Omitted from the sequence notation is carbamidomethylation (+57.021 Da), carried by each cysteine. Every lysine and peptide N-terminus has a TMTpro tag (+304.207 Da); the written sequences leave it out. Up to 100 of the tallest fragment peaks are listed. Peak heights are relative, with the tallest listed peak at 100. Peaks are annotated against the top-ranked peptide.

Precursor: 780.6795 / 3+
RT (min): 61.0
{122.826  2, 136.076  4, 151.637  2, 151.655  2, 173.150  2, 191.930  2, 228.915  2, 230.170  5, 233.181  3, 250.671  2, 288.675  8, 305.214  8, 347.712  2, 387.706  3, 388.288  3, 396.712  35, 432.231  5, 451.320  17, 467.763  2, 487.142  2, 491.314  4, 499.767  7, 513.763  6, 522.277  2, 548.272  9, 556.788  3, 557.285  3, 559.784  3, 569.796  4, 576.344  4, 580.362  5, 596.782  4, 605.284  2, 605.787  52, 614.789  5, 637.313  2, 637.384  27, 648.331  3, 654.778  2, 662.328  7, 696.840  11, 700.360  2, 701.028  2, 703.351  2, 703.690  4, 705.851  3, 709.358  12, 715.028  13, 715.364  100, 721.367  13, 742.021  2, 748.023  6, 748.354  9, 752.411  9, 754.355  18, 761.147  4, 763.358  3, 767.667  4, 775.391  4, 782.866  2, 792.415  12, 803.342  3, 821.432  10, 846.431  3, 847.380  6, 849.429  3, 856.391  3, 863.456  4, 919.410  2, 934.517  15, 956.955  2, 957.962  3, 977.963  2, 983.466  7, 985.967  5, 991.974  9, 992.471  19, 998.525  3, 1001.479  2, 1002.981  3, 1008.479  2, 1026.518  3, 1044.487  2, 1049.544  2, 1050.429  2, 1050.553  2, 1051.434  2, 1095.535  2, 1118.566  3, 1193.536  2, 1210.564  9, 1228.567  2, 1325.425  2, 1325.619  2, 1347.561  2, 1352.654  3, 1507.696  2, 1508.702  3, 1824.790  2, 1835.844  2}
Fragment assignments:
  451.320 y1
  580.362 y2
  637.384 y3
  752.411 y4
  919.410 y5
  576.344 b2
  288.675 b2^2+
  792.415 b4
  396.712 b4^2+
  863.456 b5
  432.231 b5^2+
  1026.518 b6
  513.763 b6^2+
  654.778 b8^2+
  821.432 y5-H3PO4
  934.517 y6-H3PO4
  467.763 y6-H3PO4^2+
  1049.544 y7-H3PO4
  775.391 b4-NH3
  387.706 b4-H2O^2+
  846.431 b5-NH3
  1095.535 b7-H3PO4
  548.272 b7-H3PO4^2+
  1210.564 b8-H3PO4
  605.787 b8-H3PO4^2+
  662.328 b9-H3PO4^2+
  803.342 b11-H3PO4^2+
  998.525 a6
  748.023 precursor-H3PO4^3+
  136.076 imm(Y)
  305.214 intact tag
  748.354 precursor-H3PO4^3+ 13C
  1050.553 y7-H3PO4 13C
Candidates: {"RDTDAYS[Phospho]DLS[Phospho]DGEK": "99%"}
Matched intensity: 45% | Cleavages seen: 10 of 13 | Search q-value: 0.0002 | Protein: Protein FAM131B (Fam131b, Q3TY60) | Taxon: Mus musculus | Stretches of unproven order: R1-D2, T3-D4, S7-D8

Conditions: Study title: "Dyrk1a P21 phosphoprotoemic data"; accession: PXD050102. Taxonomy: Mus musculus. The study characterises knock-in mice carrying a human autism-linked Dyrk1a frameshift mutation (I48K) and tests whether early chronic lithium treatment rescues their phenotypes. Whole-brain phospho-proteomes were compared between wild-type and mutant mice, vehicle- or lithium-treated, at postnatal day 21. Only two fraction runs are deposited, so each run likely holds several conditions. Sample details: material: whole brain; time: postnatal day 21; extract: phosphopeptide immunoaffinity enrichment. Proteins were subjected to digestion with trypsin. For these measurements the instrument was Orbitrap Fusion and fragmentation was done by HCD.